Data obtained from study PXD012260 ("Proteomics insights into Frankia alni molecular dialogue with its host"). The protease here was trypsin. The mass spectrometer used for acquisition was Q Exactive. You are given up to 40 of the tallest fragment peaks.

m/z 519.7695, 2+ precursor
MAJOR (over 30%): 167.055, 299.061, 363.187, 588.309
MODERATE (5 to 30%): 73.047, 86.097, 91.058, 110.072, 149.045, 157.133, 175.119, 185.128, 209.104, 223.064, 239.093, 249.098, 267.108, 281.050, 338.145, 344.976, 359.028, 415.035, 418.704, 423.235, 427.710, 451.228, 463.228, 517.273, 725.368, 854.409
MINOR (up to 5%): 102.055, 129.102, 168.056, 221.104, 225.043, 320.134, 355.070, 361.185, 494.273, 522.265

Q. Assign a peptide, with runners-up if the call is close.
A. {"LAEHAGVADR": 0.99}

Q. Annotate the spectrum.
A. {"175.119": "y1", "361.185": "y3", "517.273": "y5", "588.309": "y6", "725.368": "y7", "363.187": "y7++", "854.409": "y8", "427.710": "y8++", "463.228": "y9++", "185.128": "b2", "451.228": "b4", "522.265": "b5", "418.704": "y8-H2O++", "157.133": "a2", "423.235": "a4", "494.273": "a5", "209.104": "internal HA", "249.098": "internal EH-H2O", "267.108": "internal EH", "320.134": "internal AEH-H2O", "338.145": "internal AEH", "86.097": "Imm-L/I", "102.055": "Imm-E", "110.072": "Imm-H"}

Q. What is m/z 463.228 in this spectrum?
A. mz=463.228; ion=y9++; description=the last 9 residues (AEHAGVADR), charge 2+